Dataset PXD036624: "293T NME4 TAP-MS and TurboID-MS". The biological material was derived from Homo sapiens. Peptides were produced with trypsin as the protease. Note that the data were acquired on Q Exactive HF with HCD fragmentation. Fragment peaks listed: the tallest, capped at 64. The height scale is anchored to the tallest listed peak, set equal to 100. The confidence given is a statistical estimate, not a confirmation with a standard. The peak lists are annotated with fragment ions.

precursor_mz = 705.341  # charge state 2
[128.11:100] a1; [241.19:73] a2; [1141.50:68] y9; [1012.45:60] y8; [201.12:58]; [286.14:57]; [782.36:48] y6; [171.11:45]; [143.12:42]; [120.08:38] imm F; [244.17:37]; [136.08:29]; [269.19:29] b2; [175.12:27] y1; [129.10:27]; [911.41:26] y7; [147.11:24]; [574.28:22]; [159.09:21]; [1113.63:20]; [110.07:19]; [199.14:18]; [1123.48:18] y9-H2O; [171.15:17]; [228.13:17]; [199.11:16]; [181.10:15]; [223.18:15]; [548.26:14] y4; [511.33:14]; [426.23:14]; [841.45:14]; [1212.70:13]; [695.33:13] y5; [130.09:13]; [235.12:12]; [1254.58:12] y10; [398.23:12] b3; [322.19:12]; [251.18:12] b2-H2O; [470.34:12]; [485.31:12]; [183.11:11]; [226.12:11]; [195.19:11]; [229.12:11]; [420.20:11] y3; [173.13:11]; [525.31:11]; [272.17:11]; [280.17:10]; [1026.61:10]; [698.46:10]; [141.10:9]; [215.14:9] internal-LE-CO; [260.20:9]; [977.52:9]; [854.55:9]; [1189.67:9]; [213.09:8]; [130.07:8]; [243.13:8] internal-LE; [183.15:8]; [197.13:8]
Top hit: [Acetyl]-LLETESFQMNR
Match confidence: 80%
Lower-ranked matches: -